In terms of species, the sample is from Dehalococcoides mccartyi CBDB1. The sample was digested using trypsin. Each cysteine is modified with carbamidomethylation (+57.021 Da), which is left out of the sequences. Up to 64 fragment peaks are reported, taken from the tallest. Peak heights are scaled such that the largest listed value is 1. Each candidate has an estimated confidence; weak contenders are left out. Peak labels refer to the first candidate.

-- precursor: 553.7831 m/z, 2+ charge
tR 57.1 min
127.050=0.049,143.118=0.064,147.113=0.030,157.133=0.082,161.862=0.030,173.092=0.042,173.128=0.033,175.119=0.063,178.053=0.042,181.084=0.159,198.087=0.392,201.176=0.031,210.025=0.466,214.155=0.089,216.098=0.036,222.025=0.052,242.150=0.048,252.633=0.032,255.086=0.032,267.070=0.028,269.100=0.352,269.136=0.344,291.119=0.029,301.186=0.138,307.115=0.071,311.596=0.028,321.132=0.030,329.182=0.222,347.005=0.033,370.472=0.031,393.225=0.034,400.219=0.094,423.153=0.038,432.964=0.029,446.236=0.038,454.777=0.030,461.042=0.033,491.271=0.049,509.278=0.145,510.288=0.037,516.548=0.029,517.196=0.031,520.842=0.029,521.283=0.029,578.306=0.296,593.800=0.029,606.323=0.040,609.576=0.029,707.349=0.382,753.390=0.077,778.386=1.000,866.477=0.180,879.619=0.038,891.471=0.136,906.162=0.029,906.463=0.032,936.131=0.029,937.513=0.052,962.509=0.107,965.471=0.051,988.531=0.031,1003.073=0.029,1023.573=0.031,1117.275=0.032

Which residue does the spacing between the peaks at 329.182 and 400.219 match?
The distance between the peaks is 71.037, which fits the residue mass of alanine (A), 71.037.

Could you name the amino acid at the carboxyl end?
The residue is arginine (R).

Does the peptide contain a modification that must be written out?
Yes. Modification(s): carbamylation on the N-terminus.

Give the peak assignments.
| m/z | ion |
|---|---|
| 175.119 | y1 +R |
| 393.225 | y3 +FA |
| 521.283 | y4 +Q |
| 578.306 | y5 +G |
| 707.349 | y6 +E |
| 778.386 | y7 +A |
| 891.471 | y8 +I |
| 446.236 | y8++ |
| 962.509 | y9 +A |
| 216.098 | b2 +[Carbamyl]-TA |
| 329.182 | b3 +I |
| 400.219 | b4 +A |
| 198.087 | b2-H2O |
| 301.186 | a3 |

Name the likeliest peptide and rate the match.
[Carbamyl]-TAIAEGQFAR
Estimated probability: 90%

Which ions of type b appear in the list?
b2, b3 and b4.